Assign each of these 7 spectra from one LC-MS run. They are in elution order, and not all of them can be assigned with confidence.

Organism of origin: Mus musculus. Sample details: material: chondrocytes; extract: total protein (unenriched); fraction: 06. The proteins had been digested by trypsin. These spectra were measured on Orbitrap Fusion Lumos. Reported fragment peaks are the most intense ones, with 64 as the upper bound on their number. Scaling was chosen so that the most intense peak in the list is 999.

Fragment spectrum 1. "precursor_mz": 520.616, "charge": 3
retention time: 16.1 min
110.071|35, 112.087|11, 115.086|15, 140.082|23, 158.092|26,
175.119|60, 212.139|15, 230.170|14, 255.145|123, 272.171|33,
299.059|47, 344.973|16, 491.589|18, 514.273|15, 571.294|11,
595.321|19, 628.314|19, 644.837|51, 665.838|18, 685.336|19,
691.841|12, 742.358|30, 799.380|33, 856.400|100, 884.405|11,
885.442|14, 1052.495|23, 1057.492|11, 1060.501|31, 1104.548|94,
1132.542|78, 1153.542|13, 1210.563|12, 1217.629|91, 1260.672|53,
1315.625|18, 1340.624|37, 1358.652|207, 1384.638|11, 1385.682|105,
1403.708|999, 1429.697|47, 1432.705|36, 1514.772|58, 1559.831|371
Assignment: (tmtpro)-GTGR(me2)GGGGGGGGGAPR
Confidence in the match: 70%
Runners-up: none
Marked peaks: 175.119 -> y1; 272.171 -> y2; 514.273 -> y6; 571.294 -> y7; 628.314 -> y8; 685.336 -> y9; 742.358 -> y10; 799.380 -> y11; 856.400 -> y12; 1217.629 -> b13; 644.837 -> b14^2; 158.092 -> y1-NH3; 255.145 -> y2-NH3; 1559.831 -> p; 112.087 -> immonium R-NH3

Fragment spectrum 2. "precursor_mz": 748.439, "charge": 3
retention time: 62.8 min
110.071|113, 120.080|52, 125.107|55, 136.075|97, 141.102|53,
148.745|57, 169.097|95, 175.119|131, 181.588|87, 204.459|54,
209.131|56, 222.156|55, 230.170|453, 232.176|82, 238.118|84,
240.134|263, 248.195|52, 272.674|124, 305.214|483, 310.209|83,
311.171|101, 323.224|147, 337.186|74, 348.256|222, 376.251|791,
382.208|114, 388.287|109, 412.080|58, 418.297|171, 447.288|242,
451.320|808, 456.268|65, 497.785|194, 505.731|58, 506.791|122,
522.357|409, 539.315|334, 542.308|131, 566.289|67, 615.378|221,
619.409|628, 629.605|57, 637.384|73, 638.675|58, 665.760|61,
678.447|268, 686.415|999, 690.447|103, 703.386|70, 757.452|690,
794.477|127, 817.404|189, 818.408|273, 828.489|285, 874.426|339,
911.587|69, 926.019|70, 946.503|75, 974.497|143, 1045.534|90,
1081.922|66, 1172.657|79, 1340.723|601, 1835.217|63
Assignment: (tmtpro)-AAPAAAATTAAPAAAAAPAK(tmtpro)
Confidence in the match: 99%
Runners-up: none
Calculated monoisotopic mass: 2242.2931 Da
Peptide ends: one end was not made by the enzyme
Marked peaks: 451.320 -> y1; 522.357 -> y2; 619.409 -> y3; 310.209 -> y3^2; 690.447 -> y4; 376.251 -> b1; 447.288 -> b2; 615.378 -> b4; 686.415 -> b5; 757.452 -> b6; 828.489 -> b7; 1172.657 -> b11; 926.019 -> y19-NH3^2; 348.256 -> a1; 141.102 -> int(AP-CO); 169.097 -> int(AP); 240.134 -> int(APA); 311.171 -> int(APAA); 382.208 -> int(PAAAA); 305.214 -> whole tag

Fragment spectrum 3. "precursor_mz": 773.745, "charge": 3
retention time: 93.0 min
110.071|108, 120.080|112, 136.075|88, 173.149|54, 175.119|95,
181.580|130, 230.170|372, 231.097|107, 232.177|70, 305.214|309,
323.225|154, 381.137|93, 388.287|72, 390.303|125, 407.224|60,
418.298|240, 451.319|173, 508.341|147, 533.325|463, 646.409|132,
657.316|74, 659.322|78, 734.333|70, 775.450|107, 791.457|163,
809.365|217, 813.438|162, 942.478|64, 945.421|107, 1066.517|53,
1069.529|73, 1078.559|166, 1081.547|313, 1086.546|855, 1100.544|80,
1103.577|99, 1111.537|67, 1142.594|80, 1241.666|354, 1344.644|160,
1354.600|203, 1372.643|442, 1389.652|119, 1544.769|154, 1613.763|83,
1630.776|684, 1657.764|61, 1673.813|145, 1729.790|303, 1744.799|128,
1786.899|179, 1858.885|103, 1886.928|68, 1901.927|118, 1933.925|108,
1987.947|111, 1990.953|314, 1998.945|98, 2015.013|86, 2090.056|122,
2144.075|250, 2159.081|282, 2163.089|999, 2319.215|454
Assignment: (tmtpro)-LDIETSDVSLEGPEGK(tmtpro) with a sodium ion in place of a proton (+21.982 Da); the site is not settled
Confidence in the match: 90%
Runners-up: none
Marked peaks: 451.319 -> y1; 508.341 -> y2; 791.457 -> y5; 942.478 -> y6; 1142.594 -> y8; 1241.666 -> y9; 1544.769 -> y12; 1673.813 -> y13; 1786.899 -> y14; 1901.927 -> y15; 418.298 -> b1; 533.325 -> b2; 646.409 -> b3; 775.450 -> b4; 1078.559 -> b7; 390.303 -> a1; 2319.215 -> p; 305.214 -> whole tag

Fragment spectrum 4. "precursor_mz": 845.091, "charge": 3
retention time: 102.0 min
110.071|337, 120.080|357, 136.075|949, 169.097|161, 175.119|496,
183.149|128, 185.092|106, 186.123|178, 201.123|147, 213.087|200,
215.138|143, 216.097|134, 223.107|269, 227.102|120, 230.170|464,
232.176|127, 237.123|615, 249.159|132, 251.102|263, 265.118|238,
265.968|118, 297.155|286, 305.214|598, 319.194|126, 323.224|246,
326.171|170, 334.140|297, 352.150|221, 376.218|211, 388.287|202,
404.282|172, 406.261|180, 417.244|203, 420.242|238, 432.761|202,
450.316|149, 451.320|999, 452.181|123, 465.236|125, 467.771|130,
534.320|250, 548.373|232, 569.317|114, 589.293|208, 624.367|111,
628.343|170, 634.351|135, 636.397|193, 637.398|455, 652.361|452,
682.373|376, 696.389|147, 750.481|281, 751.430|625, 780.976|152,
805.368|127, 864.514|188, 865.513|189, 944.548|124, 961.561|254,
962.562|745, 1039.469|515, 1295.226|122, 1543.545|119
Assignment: (tmtpro)-PSYVLSGAAMNVAYTDGDLER
Confidence in the match: 90%
Runners-up: none
Calculated monoisotopic mass: 2532.2491 Da
Marked peaks: 175.119 -> y1; 417.244 -> y3; 589.293 -> y5; 805.368 -> y7; 1039.469 -> y9; 652.361 -> b3; 751.430 -> b4; 864.514 -> b5; 634.351 -> b3-H2O; 624.367 -> a3; 216.097 -> int(SGA); 136.075 -> immonium Y; 305.214 -> whole tag; 865.513 -> b5 13C

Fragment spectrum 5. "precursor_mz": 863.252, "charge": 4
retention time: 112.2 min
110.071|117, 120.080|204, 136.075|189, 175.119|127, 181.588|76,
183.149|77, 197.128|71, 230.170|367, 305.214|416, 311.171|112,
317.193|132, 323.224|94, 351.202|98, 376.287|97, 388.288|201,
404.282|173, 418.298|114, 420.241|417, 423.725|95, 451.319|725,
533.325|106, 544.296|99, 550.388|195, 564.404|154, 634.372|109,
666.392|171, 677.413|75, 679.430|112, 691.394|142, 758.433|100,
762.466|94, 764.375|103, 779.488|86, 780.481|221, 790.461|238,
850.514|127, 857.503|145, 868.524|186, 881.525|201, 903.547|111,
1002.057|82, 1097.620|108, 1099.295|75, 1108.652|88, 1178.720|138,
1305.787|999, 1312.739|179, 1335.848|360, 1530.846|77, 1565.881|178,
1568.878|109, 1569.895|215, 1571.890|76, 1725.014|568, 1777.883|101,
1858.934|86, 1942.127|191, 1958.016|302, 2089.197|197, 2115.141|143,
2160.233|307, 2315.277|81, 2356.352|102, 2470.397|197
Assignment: not identified

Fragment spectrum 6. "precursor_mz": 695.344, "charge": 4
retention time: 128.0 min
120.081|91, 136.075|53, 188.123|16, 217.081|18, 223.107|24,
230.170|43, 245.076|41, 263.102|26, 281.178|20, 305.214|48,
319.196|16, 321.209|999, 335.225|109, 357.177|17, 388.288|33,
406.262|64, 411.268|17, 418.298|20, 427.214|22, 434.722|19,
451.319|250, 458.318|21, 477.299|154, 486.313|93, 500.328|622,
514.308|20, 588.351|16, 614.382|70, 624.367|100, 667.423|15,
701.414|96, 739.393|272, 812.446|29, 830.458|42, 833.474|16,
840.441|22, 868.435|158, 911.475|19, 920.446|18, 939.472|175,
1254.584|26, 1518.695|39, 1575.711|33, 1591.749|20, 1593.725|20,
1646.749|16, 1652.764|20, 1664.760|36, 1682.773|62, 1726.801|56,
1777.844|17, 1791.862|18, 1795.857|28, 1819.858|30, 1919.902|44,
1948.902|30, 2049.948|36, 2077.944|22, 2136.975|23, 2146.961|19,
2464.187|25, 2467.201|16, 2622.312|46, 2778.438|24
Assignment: (tmtpro)-TAFDEAIAELDTLSEESYK(tmtpro) with a calcium ion in place of two protons (+37.947 Da) (unlocalised)
Confidence in the match: 90%
Runners-up: none
Marked peaks: 451.319 -> y1; 614.382 -> y2; 701.414 -> y3; 830.458 -> y4; 1726.801 -> y12; 920.446 -> y13^2; 406.262 -> b1; 477.299 -> b2; 624.367 -> b3; 739.393 -> b4; 868.435 -> b5; 939.472 -> b6; 1518.695 -> b11; 1819.858 -> b14; 1948.902 -> b15; 2077.944 -> b16; 812.446 -> y4-H2O; 2136.975 -> y16-H2O; 2146.961 -> b17-H2O; 840.441 -> a5; 911.475 -> a6; 1791.862 -> a14; 2049.948 -> a16; 120.081 -> immonium F; 136.075 -> immonium Y; 305.214 -> whole tag

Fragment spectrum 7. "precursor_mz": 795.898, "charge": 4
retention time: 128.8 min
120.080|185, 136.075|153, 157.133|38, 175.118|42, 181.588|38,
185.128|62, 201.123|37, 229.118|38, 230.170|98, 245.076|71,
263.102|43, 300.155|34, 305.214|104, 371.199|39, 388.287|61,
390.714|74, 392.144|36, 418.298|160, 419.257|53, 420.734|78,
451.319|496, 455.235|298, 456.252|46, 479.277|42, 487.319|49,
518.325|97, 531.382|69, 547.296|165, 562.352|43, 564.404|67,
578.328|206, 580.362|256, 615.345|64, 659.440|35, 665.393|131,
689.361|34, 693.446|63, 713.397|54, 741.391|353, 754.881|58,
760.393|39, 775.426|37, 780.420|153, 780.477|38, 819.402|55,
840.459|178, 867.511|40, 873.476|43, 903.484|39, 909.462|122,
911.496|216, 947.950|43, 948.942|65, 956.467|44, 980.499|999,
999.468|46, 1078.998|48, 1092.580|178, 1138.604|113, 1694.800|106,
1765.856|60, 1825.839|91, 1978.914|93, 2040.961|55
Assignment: (tmtpro)-LC(cam)YVALDFEQEMATAASSSSLEK(tmtpro) and a sodium ion in place of a proton (+21.982 Da), position not fixed by the fragments
Confidence in the match: 90%
Runners-up: none
Marked peaks: 451.319 -> y1; 580.362 -> y2; 693.446 -> y3; 780.477 -> y4; 867.511 -> y5; 819.402 -> y13^2; 1765.856 -> y14; 947.950 -> y15^2; 1078.998 -> y17^2; 418.298 -> b1; 578.328 -> b2; 741.391 -> b3; 840.459 -> b4; 911.496 -> b5; 1694.800 -> b11; 1825.839 -> b12; 562.352 -> y2-H2O; 713.397 -> a3; 157.133 -> int(AL-CO); 185.128 -> int(AL); 201.123 -> int(SL); 229.118 -> int(LD); 263.102 -> int(DF); 300.155 -> int(ALD); 392.144 -> int(DFE); 120.080 -> immonium F; 136.075 -> immonium Y; 305.214 -> whole tag